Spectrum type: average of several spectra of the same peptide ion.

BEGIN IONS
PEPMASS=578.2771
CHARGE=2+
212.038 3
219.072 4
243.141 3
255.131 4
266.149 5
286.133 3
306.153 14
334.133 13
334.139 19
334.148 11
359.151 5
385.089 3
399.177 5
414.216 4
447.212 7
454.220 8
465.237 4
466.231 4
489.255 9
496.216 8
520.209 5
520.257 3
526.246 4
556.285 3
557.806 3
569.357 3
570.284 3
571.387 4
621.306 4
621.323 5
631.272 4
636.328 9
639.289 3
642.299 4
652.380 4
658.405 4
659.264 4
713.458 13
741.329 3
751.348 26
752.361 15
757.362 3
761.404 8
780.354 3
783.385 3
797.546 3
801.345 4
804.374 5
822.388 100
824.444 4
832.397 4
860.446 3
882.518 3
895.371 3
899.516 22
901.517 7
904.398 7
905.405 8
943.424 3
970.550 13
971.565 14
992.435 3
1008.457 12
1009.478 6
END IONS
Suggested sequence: FWADFIDNK (99%)
Matched intensity: 49% | Bond coverage: 7 of 8
Annotated peaks: 243.141: y2-H2O; 306.153: a2; 334.133: int(ADF); 334.148: b2; 359.151: y3-NH3; 447.212: int(ADFI); 489.255: y4; 496.216: y8-NH3²⁺; 520.209: b4; 636.328: y5; 751.348: y6; 752.361: a6; 780.354: b6; 804.374: y7-H2O; 822.388: y7; 895.371: b7; 1008.457: y8

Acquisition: This one is from Zea mays. The data were collected using CID fragmentation.